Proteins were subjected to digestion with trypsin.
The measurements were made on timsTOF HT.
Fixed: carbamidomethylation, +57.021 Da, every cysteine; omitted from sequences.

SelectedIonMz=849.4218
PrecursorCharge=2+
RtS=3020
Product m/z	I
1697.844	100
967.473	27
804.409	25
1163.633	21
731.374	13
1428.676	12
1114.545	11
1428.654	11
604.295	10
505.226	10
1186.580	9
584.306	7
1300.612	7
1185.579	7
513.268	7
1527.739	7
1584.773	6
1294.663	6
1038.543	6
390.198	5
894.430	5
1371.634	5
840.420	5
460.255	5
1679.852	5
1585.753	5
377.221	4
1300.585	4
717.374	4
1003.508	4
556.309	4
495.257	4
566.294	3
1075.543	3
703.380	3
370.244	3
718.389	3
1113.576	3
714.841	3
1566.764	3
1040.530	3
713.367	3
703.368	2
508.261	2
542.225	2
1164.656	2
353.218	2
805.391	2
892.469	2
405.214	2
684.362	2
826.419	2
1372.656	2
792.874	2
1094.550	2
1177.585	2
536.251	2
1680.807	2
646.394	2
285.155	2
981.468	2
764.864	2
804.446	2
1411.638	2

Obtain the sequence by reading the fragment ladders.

The precursor is at m/z 849.4218, its charge is 2+, and its neutral mass is 1696.829 Da.

y ladder as read from the C-terminus, with water plus a proton (19.018) as the base:
y 390.198: +371.180 = a gap, left open
y 505.226: +115.028 = D
y 604.295: +99.069 = V
y 717.374: +113.079 = L/I
y 804.409: +87.035 = S
y 967.473: +163.064 = Y
y 1114.545: +147.072 = F
y 1185.579: +71.034 = A
y 1300.612: +115.033 = D
y 1371.634: +71.022 = A
y 1428.654: +57.020 = G
y 1527.739: +99.085 = V
y 1584.773: +57.034 = G
Between the last y ion and the whole peptide (MH+): 113.06 = L/I

Start at 1.007 (a proton) and follow the b series from the N-terminus:
b 513.268: +512.261 = a gap, left open
b 584.306: +71.038 = A
b 731.374: +147.068 = F
b 894.430: +163.056 = Y
b 981.468: +87.038 = S
b 1094.550: +113.082 = L/I

What the steps support is LGVGADAFYSLVD(371.180 Da); they leave the rest open. I and L are not distinguished.

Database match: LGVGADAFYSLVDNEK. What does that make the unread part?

371.180 = NEK (calculated 371.180)
Total: 1696.831 Da calculated, 1696.829 Da from the precursor.

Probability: 99%
Peak annotations: internal GVGA = 285.155, y3 = 390.198, b6-H2O = 495.257, y4 = 505.226, b6 = 513.268, a7 = 556.309, b7-H2O = 566.294, b7 = 584.306, y5 = 604.295, a8 = 703.380, b8-H2O = 713.367, y13++ = 714.841, y6 = 717.374, b8 = 731.374, y15++ = 792.874, y7 = 804.409, parent-H2O++ = 840.420, b9 = 894.430, y8 = 967.473, b10 = 981.468, b11 = 1094.550, y9 = 1114.545, y10 = 1185.579, y10 M+1 = 1186.580, y11 = 1300.612, y12 = 1371.634, y13-NH3 = 1411.638, y13 = 1428.654, y14 = 1527.739, y15-H2O = 1566.764, y15 = 1584.773, parent = 1697.844